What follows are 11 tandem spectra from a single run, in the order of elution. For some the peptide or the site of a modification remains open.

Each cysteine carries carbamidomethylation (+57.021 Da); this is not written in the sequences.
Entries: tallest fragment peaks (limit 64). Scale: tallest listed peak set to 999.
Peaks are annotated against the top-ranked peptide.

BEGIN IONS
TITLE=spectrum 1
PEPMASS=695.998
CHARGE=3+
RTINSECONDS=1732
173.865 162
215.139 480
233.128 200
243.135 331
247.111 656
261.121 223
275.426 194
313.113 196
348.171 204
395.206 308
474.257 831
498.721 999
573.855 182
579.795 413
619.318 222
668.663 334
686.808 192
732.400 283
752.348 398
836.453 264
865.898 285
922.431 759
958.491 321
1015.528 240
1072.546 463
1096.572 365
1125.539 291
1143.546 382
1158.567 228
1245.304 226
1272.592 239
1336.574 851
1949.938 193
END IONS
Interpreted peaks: y4+ = 474.257; y6+ = 752.348; y8++ = 498.721; y12+ = 1336.574; y16++ = 865.898; y17++ = 922.431; b2+ = 243.135; b6-H2O+ = 619.318; b7-H2O+ = 732.400; b10-H2O+ = 1015.528; b11-H2O+ = 1072.546; a2+ = 215.139; internal-LSGH = 395.206
Leading candidate: EILSGHLPEGGPM[Oxidation]YDPETK
Estimated probability: 90%
Next best: none
Bonds covered: 6 of 18 | Taxon: Ferrimicrobium acidiphilum

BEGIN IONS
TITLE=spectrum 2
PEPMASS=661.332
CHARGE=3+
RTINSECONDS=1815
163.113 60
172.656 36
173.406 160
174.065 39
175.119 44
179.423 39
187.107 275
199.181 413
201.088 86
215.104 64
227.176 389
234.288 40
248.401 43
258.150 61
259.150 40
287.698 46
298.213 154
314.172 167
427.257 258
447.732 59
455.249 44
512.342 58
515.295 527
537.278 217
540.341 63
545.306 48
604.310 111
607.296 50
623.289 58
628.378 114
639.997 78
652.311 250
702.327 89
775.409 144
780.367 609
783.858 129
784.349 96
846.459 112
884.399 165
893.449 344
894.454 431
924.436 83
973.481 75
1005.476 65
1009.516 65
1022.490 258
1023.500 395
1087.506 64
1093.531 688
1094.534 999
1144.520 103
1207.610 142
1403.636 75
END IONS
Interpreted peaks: y1+ = 175.119; y5+ = 515.295; y5++ = 258.150; y6+ = 628.378; y7+ = 775.409; y8+ = 846.459; y9+ = 1009.516; b10+ = 973.481; precursor-CH4SO+++ = 639.997
Leading candidate: GKGSGWVTAEYAM[Oxidation]LPAATR
Estimated probability: 90%
Next best: none
Bonds covered: 6 of 18 | Taxon: Ferrimicrobium acidiphilum
Looks chimeric with: ILAEIQDGSFAR (2+, m/z 660.35): b2+ = 227.176; b3+ = 298.213; b4+ = 427.257; y5+ = 537.278; b5+ = 540.341; y7+ = 780.367; y8+ = 893.449; y9+ = 1022.490; y10+ = 1093.531

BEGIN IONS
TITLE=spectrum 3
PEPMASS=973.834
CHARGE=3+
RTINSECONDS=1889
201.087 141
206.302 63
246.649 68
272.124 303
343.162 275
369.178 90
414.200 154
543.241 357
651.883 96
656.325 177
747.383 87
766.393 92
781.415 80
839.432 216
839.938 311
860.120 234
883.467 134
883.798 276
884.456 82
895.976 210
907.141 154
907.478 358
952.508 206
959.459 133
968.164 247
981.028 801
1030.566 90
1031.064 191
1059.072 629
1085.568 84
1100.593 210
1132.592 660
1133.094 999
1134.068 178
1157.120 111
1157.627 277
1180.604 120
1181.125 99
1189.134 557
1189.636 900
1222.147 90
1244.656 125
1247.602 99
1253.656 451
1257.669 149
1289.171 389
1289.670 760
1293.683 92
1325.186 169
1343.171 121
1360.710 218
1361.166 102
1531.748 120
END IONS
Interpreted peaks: y16++ = 839.432; y17++ = 895.976; y18++ = 952.508; y19++ = 981.028; y20++ = 1030.566; y21++ = 1059.072; y22++ = 1132.592; y23++ = 1189.134; y24++ = 1253.656; y25++ = 1289.171; y26+++ = 883.467; y27+++ = 907.141; b2+ = 201.087; b3+ = 272.124; b4+ = 343.162; b5+ = 414.200; b6+ = 543.241; b7+ = 656.325; b10+ = 959.459; y22-CH4SO++ = 1100.593; y24-H2O++ = 1244.656; b27-NH3++ = 1343.171; precursor-NH3+++ = 968.164; y16++ isotope = 839.938; y26+++ isotope = 883.798; y27+++ isotope = 907.478; y20++ isotope = 1031.064; y22++ isotope = 1133.094; y23++ isotope = 1189.636; y25++ isotope = 1289.670
Leading candidate: AEAAAEIM[Oxidation]GVGLLGQHGTIHETEIASVAK
Estimated probability: 90%
Next best: none
Bonds covered: 12 of 28 | Taxon: Ferrimicrobium acidiphilum

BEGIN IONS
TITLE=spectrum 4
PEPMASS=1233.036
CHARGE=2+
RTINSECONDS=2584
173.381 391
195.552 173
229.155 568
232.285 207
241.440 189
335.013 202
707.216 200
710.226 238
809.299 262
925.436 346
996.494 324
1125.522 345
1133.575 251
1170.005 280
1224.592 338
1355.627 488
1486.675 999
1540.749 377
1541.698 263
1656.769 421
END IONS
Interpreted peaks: y8+ = 925.436; y9+ = 996.494; y10+ = 1125.522; y11+ = 1224.592; y12+ = 1355.627; y13+ = 1486.675; y15+ = 1656.769; b7+ = 710.226; b8+ = 809.299
Leading candidate: M[Oxidation]TSDGSDVAVMMVEAGGTEFTWK
Estimated probability: 90%
Next best: none
Bonds covered: 8 of 22 | Taxon: Ferrimicrobium acidiphilum

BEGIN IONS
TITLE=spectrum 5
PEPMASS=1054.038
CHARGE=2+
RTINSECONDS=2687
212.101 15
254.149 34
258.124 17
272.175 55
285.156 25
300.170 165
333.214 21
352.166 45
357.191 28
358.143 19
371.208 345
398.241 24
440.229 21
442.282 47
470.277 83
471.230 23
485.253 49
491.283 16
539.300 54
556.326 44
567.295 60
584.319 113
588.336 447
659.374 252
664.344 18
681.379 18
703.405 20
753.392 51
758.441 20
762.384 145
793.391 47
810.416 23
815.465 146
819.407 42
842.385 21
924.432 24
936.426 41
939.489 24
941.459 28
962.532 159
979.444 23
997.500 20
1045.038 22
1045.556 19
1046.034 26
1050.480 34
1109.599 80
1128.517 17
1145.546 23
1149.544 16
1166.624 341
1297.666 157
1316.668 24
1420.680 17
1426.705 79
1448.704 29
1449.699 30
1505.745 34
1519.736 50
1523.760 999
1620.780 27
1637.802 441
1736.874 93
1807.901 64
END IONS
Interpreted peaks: y3+ = 333.214; y5+ = 491.283; y6+ = 588.336; y7+ = 659.374; y8+ = 758.441; y9+ = 815.465; y10+ = 962.532; y11+ = 1109.599; y12+ = 1166.624; y13+ = 1297.666; y14+ = 1426.705; y15+ = 1523.760; y15++ = 762.384; y16+ = 1637.802; y16++ = 819.407; y17+ = 1736.874; y18+ = 1807.901; y19++ = 997.500; b2+ = 300.170; b3+ = 371.208; b4+ = 470.277; b5+ = 584.319; b6+ = 681.379; b7+ = 810.416; b8+ = 941.459; b10+ = 1145.546; b13+ = 1448.704; b14+ = 1519.736; y15-H2O+ = 1505.745; y16-NH3+ = 1620.780; b5-NH3+ = 567.295; b6-NH3+ = 664.344; b7-NH3+ = 793.391; b8-NH3+ = 924.432; b10-NH3+ = 1128.517; a2+ = 272.175; a4+ = 442.282; a5+ = 556.326; precursor-H2O++ = 1045.038; internal-WA = 258.124; internal-AVN = 285.156; internal-GFF = 352.166; internal-WAV = 357.191; internal-PEM = 358.143; b13+ isotope = 1449.699
Leading candidate: LWAVNPEMGFFGVAPGTSVK
Estimated probability: 99%
Next best: none
Bonds covered: 16 of 19 | Taxon: Ferrimicrobium acidiphilum

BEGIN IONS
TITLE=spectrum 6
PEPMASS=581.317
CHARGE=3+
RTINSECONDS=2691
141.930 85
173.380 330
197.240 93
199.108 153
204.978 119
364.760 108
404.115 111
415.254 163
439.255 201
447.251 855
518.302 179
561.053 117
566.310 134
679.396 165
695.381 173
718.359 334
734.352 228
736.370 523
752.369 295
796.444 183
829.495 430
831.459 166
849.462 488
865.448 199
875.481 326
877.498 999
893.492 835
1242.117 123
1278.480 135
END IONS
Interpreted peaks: y5+ = 695.381; y6+ = 796.444; y7+ = 893.492; y7++ = 447.251; b4+ = 518.302; b6+ = 736.370; b7+ = 849.462; y7-CH4SO+ = 829.495; y7-H2O+ = 875.481; y7-CH4SO++ = 415.254; b6-H2O+ = 718.359; b7-H2O+ = 831.459; internal-PT = 199.108
Leading candidate: KFEIMSIPTLM[Oxidation]LFR
Estimated probability: 85%
Next best: something else, 15%
Bonds covered: 5 of 13 | Taxon: Ferrimicrobium acidiphilum

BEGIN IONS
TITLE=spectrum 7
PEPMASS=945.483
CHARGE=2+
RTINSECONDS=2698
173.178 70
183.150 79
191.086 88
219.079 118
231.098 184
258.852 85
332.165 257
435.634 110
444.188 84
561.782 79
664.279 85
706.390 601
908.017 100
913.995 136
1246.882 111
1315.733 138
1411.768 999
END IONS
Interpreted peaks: y13+ = 1411.768; y13++ = 706.390; b2+ = 219.079; b3+ = 332.165; a2+ = 191.086; internal-ET = 231.098
Leading candidate: SMLM[Oxidation]PPIEVLLEETGSK
Estimated probability: 60%
Next best: something else, 40%

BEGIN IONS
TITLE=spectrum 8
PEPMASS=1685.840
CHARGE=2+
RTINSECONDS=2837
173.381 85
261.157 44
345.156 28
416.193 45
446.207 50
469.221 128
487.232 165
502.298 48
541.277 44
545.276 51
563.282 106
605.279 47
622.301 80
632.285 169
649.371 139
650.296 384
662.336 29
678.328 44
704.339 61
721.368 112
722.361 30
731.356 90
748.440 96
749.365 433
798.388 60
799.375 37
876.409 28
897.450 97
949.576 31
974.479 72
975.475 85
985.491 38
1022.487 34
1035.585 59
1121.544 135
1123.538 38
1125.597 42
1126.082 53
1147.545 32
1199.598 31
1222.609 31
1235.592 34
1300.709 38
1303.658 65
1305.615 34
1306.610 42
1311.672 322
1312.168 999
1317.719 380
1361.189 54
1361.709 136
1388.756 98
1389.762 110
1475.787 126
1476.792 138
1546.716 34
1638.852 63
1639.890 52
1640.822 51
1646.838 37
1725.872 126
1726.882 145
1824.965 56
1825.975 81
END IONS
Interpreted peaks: y2+ = 261.157; y4+ = 502.298; y5+ = 649.371; y6+ = 748.440; y9+ = 1035.585; y12+ = 1317.719; y13+ = 1388.756; y14+ = 1475.787; y15+ = 1638.852; y16+ = 1725.872; y17+ = 1824.965; y25++ = 1311.672; y26++ = 1361.189; b3+ = 345.156; b4+ = 416.193; b5+ = 487.232; b6+ = 650.296; b7+ = 749.365; b10+ = 974.479; b11+ = 1121.544; b15+ = 1546.716; y12-NH3+ = 1300.709; b5-H2O+ = 469.221; b6-H2O+ = 632.285; b7-H2O+ = 731.356; a6+ = 622.301; a7+ = 721.368; b10+ isotope = 975.475; y13+ isotope = 1389.762; y14+ isotope = 1476.792; y16+ isotope = 1726.882; y17+ isotope = 1825.975
Leading candidate: SAWAAYVPGAFPDNVVSYSAPNASTVVFQLNK
Estimated probability: 99%
Next best: none
Bonds covered: 18 of 31 | Taxon: Ferrimicrobium acidiphilum

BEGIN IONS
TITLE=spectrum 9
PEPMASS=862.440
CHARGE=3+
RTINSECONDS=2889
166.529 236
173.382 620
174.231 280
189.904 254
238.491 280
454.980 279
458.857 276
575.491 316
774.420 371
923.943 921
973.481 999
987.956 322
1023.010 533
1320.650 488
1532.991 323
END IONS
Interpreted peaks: y17++ = 923.943; y18++ = 973.481; y19++ = 1023.010
Leading candidate: LLDAQVVGEGFENLTALGLAM[Oxidation]DHR
Estimated probability: 60%
Next best: something else, 40%

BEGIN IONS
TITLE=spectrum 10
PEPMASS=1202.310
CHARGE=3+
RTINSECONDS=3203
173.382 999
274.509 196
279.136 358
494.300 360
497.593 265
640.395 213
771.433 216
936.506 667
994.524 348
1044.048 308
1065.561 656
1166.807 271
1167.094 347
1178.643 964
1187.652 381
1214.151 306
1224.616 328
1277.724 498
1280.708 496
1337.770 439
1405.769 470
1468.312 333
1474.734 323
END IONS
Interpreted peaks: y4+ = 494.300; y9+ = 936.506; y10+ = 1065.561; y11+ = 1178.643; y12+ = 1277.724; y13+ = 1405.769; y22++ = 1187.652; y24++ = 1280.708; b14+ = 1474.734; b20++ = 1044.048; b23++ = 1214.151
Leading candidate: VDDGTALM[Oxidation]LLSVSRPVSTEVIQVLESNAGIIYAK
Estimated probability: 90%
Next best: none
Bonds covered: 10 of 33 | Taxon: Ferrimicrobium acidiphilum

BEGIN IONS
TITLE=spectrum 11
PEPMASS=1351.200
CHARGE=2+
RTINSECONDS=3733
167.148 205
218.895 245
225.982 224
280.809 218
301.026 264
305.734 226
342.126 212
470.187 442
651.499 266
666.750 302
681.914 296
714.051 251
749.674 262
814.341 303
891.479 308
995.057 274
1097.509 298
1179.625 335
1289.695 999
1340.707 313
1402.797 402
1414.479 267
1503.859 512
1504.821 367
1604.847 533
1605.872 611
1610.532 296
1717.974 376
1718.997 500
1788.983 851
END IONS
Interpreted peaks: y9+ = 891.479; y13+ = 1289.695; y14+ = 1402.797; y16+ = 1604.847; y17+ = 1717.974; y18+ = 1788.983; b7+ = 814.341; b10+ = 1097.509; internal-PDEQ = 470.187
Leading candidate: ASWPDEQVALTTIGELVSTISDLGAK
Estimated probability: 90%
Next best: none
Bonds covered: 7 of 25 | Taxon: Ferrimicrobium acidiphilum

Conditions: Source organism: Ferrimicrobium acidiphilum DSM 19497. Conditions of this sample: strain: DSM 19497; material: cells. Protease: trypsin. Setup: Orbitrap Fusion, HCD.